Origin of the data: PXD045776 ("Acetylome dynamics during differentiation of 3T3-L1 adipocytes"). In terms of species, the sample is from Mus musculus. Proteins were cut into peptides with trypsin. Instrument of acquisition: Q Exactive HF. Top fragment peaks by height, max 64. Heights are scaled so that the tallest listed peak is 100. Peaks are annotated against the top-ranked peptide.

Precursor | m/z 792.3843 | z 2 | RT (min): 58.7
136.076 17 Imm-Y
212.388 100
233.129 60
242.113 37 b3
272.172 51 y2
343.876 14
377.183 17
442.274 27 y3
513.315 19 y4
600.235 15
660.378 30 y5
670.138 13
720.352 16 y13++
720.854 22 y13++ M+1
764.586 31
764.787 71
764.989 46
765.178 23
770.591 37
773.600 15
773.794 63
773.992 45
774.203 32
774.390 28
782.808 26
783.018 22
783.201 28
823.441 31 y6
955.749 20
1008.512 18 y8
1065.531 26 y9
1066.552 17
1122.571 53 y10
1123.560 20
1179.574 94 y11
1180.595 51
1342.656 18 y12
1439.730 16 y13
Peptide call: SGPYGGGGQYFAK[+42.0106]PR
Certainty: 0.99
Formula: C72H102N20O21 | Calculated mass: 1582.7528 Da | Error: +0.8 ppm | Bond coverage: 11 of 14 | Protein match: Heterogeneous nuclear ribonucleoprotein A1 (Hnrnpa1, P49312) | Residues: 286-300 | Taxon: Mus musculus | Measured neutral mass: 1582.754 Da | Termini: one end was not made by the enzyme | Order not fixed by the main ion series: S1-G2, G8-Q9, P14-R15